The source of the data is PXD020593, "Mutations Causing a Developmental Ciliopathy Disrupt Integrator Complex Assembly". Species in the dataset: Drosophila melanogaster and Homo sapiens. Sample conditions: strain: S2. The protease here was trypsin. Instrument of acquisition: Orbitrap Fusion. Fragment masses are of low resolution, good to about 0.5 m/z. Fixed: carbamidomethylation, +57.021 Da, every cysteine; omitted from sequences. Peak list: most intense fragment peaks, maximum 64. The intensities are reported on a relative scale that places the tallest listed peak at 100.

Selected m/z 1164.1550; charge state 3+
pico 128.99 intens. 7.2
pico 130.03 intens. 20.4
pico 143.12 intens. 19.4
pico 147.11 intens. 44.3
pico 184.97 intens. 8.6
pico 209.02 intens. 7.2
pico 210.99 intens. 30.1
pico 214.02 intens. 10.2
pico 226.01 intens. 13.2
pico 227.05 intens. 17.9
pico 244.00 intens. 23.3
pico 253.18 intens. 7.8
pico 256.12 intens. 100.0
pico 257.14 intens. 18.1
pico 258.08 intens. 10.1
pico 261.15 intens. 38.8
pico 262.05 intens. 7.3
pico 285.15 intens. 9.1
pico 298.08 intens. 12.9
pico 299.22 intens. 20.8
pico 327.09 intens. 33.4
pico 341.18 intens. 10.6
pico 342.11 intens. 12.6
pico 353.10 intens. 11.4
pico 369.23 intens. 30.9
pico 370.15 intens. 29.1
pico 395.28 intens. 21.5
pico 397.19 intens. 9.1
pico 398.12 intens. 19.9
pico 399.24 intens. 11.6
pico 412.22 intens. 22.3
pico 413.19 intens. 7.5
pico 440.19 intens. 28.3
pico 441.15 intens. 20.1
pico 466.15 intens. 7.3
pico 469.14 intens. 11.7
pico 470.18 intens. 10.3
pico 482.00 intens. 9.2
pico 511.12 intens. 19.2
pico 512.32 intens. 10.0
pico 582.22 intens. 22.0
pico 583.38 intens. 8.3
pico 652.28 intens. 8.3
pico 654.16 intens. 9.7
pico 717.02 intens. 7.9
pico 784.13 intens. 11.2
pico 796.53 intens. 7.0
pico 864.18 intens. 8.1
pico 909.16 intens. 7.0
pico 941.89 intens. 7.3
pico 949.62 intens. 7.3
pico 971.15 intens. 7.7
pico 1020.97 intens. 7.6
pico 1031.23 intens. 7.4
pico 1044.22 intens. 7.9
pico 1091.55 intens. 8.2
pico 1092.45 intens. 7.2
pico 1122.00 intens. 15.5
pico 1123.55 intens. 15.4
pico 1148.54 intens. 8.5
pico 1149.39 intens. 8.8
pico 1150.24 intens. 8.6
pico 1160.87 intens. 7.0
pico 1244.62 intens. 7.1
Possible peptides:
1. AALLAAAAQQQHQQLEEQHDDDDGDGDDDENQ [90%]
Elemental formula: C138H208N44O63
Calculated mass: 3489.4425 Da
Error: +0.2 ppm
Explained intensity: 44%
Bonds covered: 12 of 31
Precursor neutral mass: 3489.443 Da
Marked peaks: 147.11 -> y1 | 261.15 -> y2 | 1031.23 -> y18 2+ | 143.12 -> b2 | 256.12 -> b3 | 369.23 -> b4 | 440.19 -> b5 | 511.12 -> b6 | 582.22 -> b7 | 327.09 -> b8 2+ | 1091.55 -> b20 2+ | 1149.39 -> b21 2+ | 128.99 -> y1-H2O | 130.03 -> y1-NH3 | 341.18 -> a4 | 412.22 -> a5 | 583.38 -> b7 isotope